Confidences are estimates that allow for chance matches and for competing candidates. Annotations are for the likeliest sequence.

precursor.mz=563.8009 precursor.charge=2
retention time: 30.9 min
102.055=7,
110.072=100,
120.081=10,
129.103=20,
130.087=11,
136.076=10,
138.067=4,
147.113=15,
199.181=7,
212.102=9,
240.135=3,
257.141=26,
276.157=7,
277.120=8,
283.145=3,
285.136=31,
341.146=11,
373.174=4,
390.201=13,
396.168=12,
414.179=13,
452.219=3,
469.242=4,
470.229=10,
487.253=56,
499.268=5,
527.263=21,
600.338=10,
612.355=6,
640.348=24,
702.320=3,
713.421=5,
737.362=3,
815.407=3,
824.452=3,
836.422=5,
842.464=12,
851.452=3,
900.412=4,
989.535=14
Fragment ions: 102.055 imm E | 110.072 imm H | 120.081 imm F | 129.103 y1-18 | 130.087 y1-17 | 147.113 y1 | 257.141 a2 | 276.157 y2 | 277.120 int FE | 285.136 b2 | 341.146 int PNE | 373.174 y3-17 | 390.201 y3 | 396.168 b3-18 | 414.179 b3 | 469.242 y4-18 | 470.229 y4-17 | 487.253 y4 | 499.268 a4 | 527.263 b4 | 600.338 y5 | 612.355 a5 | 640.348 b5 | 713.421 y6 | 824.452 y7-18 | 842.464 y7 | 851.452 b7 | 989.535 y8
Proposed sequence: HFEILPNEK (almost certain, 99%)
Theoretical neutral mass: 1125.5819 Da
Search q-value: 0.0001
Protein match: Uncharacterized ABC transporter ATP-binding protein YDR061W (YDR061W, Q12298)
Position in protein: 33-41
Species: Saccharomyces cerevisiae
Neutral mass: 1125.587 Da
Residues the ladder does not order: none

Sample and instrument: The sample analysed here came from Saccharomyces cerevisiae. Sample conditions: material: mitochondria; genotype: fmp40 deletion; method: Orbitrap Exploris 480, DDA positive mode. Peptides were produced with trypsin as the protease. Fragmentation: HCD.